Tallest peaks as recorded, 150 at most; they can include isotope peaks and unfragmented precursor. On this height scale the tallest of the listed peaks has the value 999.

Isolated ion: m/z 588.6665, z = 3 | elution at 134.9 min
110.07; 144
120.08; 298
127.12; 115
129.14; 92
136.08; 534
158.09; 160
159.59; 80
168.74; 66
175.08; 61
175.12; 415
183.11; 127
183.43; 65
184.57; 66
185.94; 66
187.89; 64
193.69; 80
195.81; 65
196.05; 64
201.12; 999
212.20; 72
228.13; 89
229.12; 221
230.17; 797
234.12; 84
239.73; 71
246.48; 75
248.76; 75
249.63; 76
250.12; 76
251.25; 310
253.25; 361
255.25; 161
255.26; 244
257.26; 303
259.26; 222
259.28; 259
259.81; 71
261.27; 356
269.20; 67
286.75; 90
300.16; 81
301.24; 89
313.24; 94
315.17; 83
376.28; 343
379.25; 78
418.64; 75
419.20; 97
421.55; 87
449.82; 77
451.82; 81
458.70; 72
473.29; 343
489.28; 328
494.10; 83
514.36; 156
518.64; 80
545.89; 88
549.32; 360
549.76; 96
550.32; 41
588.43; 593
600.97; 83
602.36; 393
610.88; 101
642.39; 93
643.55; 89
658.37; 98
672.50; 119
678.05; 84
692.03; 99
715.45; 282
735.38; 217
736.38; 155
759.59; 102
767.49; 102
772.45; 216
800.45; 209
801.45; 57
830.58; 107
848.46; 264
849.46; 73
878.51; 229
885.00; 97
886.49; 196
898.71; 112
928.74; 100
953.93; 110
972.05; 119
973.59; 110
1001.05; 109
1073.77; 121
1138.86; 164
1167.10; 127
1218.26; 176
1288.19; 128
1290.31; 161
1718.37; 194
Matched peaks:
127.12	reporter ion
129.14	reporter ion
136.08	imm. Y
158.09	y1-NH3
175.12	y1
201.12	a2
229.12	b2
230.17	whole tag
315.17	internal-INS
489.28	y4
602.36	y5
715.45	y6
772.45	b5
878.51	y7
886.49	b6
Ranking:
1) DLDK(tmt)ANYLINSLR (very strong, 99%)
PTMs: a TMT 6/10/11-plex tag on K4; Precursor error: -0.2 ppm; Intensity explained: 31%; Cleavages seen: 7 of 12; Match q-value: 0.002; Taxon: Mytilus galloprovincialis; Observed mass: 1762.978 Da

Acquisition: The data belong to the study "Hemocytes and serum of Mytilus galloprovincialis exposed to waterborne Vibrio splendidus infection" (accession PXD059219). Origin (species): Mytilus galloprovincialis. Sample conditions: run type: fraction series; material: hemocytes; tmt mix: 5 control and 5 Vibrio splendidus infected pools; fraction: high pH fraction 5. The digesting enzyme was trypsin. Instrument for these spectra: LTQ Orbitrap Elite.